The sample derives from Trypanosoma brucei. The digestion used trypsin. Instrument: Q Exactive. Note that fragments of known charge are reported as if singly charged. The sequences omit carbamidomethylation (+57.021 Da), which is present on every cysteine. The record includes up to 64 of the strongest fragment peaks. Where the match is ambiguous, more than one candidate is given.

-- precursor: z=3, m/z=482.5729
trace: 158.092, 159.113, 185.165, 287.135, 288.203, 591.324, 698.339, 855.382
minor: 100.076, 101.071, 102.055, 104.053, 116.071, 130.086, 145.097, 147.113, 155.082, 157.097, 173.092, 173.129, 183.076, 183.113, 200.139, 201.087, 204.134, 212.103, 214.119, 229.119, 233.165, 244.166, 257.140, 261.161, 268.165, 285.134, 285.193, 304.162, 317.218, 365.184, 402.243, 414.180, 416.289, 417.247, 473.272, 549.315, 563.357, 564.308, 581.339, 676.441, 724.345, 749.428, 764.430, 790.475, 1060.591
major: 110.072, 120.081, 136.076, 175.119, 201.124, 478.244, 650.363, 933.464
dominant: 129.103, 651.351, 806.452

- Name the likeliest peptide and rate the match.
  * VEFHPNMITAMR - 99%

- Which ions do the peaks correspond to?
  y(1)	175.119
y(4)	478.244
y(5)	591.324
y(8)	933.464
b(2)	229.119
b(6)	724.345
b(7)	855.382
y(1)-17	158.092
a(2)	201.124
int EFH	414.180
imm. E	102.055
imm. M	104.053
imm. H	110.072
imm. F	120.081

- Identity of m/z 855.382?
  m/z 855.382 is due to b(7), that is, the first 7 residues (VEFHPNM), charge 1+.